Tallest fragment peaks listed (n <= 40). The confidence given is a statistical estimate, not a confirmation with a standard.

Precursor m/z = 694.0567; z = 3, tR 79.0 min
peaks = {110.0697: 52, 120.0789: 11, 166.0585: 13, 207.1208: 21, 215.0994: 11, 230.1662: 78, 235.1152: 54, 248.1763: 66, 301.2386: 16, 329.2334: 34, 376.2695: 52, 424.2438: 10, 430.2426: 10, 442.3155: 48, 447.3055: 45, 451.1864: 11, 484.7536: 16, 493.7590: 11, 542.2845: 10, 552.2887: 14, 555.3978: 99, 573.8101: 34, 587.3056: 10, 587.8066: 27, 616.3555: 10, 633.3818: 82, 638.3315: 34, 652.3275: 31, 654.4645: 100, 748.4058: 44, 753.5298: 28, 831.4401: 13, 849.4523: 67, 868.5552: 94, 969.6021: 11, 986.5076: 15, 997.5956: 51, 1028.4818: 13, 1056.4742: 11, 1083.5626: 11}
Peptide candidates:
  [TMT6plex]-VLLVVDEPHTDWAK[TMT6plex] [0.99]
PTMs: a TMT 6/10/11-plex tag on the N-terminus and a TMT 6/10/11-plex tag on K14
Molecular formula: C91[13C]8H156N20[15N]2O26
Monoisotopic mass: 2079.1770 Da
Error: -13.8 ppm
Bonds covered: 13 of 13
From protein: Synapsin-2 (Syn2, Q64332)
Ion assignments:
* 110.0697 = imm. H
* 207.1208 = internal-PH-CO
* 215.0994 = internal-VD
* 230.1662 = intact tag
* 235.1152 = internal-PH
* 301.2386 = a1
* 329.2334 = b1
* 376.2695 = y1
* 442.3155 = b2
* 447.3055 = y2
* 451.1864 = internal-PHTD
* 484.7536 = y6-H2O++
* 493.7590 = y6++
* 542.2845 = y7++
* 555.3978 = b3
* 616.3555 = b9++
* 633.3818 = y3
* 654.4645 = b4
* 748.4058 = y4
* 753.5298 = b5
* 831.4401 = y5-H2O
* 849.4523 = y5
* 868.5552 = b6
* 969.6021 = a7
* 986.5076 = y6
* 997.5956 = b7
* 1083.5626 = y7

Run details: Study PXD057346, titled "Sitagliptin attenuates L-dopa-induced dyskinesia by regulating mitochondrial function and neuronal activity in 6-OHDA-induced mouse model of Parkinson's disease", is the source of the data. The specimen is from Mus musculus. Striatal proteins digested on S-Trap with trypsin/LysC, TMT 11-plex labelled, pooled, high-pH reversed-phase fractionated into 24 fractions; nanoLC on C18 with Orbitrap Exploris 240 plus FAIMS Pro (CV -45/-60), HCD MS/MS. Conditions of this sample: run type: fraction series; material: striatum; mixed conditions: vehicle + L-dopa and sitagliptin + L-dopa; fraction: fraction 05. The proteins had been digested by trypsin. The mass spectrometer used was Orbitrap Exploris 240, with HCD as the fragmentation method.